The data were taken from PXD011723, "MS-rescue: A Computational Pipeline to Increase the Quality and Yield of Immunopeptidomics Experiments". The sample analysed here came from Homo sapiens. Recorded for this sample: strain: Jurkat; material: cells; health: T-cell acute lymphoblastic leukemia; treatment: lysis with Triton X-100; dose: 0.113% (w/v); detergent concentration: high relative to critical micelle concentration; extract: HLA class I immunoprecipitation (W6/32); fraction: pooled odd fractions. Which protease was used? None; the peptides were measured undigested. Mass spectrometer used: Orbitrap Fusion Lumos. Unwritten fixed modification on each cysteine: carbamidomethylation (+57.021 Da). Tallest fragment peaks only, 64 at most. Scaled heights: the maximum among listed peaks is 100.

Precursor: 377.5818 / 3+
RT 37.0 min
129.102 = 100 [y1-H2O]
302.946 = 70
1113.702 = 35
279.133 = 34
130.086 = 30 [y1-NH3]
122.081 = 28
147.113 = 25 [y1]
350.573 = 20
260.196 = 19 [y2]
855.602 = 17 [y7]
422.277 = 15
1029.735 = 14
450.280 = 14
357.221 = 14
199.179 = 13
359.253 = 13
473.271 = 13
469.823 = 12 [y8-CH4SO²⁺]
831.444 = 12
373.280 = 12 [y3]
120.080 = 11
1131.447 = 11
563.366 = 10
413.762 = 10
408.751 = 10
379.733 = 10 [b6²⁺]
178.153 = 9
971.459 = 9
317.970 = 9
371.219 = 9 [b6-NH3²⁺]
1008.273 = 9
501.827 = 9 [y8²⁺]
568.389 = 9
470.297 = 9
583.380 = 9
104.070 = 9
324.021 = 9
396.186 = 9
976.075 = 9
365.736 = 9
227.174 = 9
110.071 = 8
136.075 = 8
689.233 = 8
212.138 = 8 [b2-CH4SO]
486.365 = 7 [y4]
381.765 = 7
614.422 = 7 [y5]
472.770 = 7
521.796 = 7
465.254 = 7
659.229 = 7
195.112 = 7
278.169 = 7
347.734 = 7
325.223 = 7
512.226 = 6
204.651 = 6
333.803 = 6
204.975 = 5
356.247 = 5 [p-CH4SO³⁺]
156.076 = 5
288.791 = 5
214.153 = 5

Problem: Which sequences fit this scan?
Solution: KM[Oxidation]KLQLILK [confident]

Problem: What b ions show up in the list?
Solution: b6.